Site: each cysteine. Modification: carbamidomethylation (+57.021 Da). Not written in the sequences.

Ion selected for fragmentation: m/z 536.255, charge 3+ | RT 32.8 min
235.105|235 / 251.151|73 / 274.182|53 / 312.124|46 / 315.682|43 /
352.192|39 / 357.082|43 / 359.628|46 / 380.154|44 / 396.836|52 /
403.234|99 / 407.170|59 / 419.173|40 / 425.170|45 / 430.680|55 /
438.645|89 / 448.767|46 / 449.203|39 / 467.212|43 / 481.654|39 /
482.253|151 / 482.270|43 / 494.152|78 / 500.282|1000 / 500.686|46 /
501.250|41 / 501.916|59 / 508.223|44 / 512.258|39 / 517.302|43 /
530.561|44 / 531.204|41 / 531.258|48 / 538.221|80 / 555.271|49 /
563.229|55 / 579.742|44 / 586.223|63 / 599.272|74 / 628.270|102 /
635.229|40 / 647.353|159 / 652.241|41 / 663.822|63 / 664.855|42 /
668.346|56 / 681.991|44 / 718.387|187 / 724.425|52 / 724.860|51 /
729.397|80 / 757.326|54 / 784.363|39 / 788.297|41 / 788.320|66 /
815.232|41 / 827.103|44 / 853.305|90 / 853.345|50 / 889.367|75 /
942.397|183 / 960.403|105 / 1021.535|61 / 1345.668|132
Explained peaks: 235.105 a2; 274.182 y2; 403.234 y3; 482.270 y4-H2O; 500.282 y4; 586.223 b5; 647.353 y5; 663.822 y12-H2O^2; 718.387 y6; 788.320 b7; 889.367 b8; 942.397 b9-H2O; 960.403 b9; 1021.535 y9
Top hit: DFADHTTTAFPEVR, 0.99
Modified residues: none
Molecular formula: C71H103N19O24
Share of listed intensity explained: 46%
Backbone bonds with an ion: 7 of 13
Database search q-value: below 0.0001
Species: Caulobacter vibrioides

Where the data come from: This one is from Caulobacter vibrioides NA1000. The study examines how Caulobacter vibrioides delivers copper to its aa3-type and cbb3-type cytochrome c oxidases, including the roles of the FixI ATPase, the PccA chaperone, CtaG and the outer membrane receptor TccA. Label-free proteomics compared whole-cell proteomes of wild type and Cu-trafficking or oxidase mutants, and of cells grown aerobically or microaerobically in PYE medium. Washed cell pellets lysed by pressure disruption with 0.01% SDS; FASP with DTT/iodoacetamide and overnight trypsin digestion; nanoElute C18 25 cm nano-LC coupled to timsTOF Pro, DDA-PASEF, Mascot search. Conditions of this sample: strain: NA1000; material: whole cells. The protease here was trypsin. The mass spectrometer was timsTOF Pro.